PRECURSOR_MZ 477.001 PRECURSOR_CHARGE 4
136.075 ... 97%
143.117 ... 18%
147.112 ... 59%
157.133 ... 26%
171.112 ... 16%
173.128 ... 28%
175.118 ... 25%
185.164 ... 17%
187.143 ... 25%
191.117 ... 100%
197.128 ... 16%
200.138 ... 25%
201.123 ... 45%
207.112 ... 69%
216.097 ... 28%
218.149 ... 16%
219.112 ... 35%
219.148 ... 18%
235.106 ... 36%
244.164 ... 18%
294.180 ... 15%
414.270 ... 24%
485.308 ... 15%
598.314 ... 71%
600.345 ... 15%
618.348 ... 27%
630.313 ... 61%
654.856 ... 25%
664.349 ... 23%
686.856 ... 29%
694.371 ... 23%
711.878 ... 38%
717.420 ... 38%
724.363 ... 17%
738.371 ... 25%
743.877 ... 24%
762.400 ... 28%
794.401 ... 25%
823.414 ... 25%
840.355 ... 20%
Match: AFVTNIGGRTSHSAIM[+15.9949]AR (fairly confident)
Bonds covered: 7 of 17
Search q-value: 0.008
Observed mass: 1903.975 Da
Residues whose order the peaks leave open: A1-F2, G7-H12, S13-A17
Assignments:
175.118	y1
664.349	y6
630.313	y12++
686.856	y13++
743.877	y14++
794.401	y15++
219.112	b2
600.345	y6-CH4SO
598.314	y12-CH4SO++
654.856	y13-CH4SO++
711.878	y14-CH4SO++
762.400	y15-CH4SO++
191.117	a2

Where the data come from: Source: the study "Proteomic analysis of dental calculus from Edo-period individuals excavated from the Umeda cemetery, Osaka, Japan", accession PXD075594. Experimental condition: organism: Homo sapiens; material: dental calculus (archaeological). Digestion of the proteins employed trypsin. Which instrument and fragmentation? Q Exactive Plus and HCD.